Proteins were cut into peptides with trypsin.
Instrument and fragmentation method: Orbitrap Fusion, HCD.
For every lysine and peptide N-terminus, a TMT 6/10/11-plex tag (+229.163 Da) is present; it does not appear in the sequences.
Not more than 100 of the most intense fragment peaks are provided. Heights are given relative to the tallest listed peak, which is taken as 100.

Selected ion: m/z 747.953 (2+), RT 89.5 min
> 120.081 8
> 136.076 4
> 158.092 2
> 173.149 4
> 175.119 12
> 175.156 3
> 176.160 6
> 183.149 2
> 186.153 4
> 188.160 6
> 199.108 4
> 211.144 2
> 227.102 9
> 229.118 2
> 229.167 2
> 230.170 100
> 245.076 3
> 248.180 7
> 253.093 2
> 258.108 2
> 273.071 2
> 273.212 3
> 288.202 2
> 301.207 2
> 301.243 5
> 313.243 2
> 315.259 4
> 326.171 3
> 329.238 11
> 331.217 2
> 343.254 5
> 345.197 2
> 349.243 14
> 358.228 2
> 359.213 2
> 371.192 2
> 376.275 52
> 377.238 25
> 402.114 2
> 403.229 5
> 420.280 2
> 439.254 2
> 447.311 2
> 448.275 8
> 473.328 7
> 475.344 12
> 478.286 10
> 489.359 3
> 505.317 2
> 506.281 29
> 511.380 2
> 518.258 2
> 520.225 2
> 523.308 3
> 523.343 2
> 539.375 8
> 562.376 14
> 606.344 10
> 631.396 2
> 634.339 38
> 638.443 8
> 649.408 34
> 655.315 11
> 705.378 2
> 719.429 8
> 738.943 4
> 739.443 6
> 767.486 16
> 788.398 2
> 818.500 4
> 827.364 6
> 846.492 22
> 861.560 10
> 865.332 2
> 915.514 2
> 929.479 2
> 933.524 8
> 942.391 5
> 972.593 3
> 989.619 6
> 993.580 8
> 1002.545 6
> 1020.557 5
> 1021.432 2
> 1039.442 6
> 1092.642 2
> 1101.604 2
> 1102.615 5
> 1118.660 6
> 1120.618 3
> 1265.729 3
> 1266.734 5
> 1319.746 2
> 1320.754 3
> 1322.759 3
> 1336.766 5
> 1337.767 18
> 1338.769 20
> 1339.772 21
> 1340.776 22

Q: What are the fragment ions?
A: 376.28 (y1 +K), 475.34 (y2 +V), 562.38 (y3 +S), 649.41 (y4 +S), 861.56 (y6 +LV), 989.62 (y7 +Q), 1118.66 (y8 +E), 377.24 (b1 +F), 506.28 (b2 +E), 634.34 (b3 +Q), 846.49 (b5 +LV), 933.52 (b6 +S), 1020.56 (b7 +S), 631.40 (y4-H2O), 972.59 (y7-NH3), 915.51 (b6-H2O), 1002.55 (b7-H2O), 1101.60 (b8-H2O), 349.24 (a1), 478.29 (a2), 606.34 (a3), 818.50 (a5), 738.94 (prec-H2O^2), 739.44 (prec-NH3^2), 258.11 (int. EQ), 371.19 (int. EQL), 120.08 (immonium F), 230.17 (whole tag)

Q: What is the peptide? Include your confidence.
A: FEQLVSSVK 99%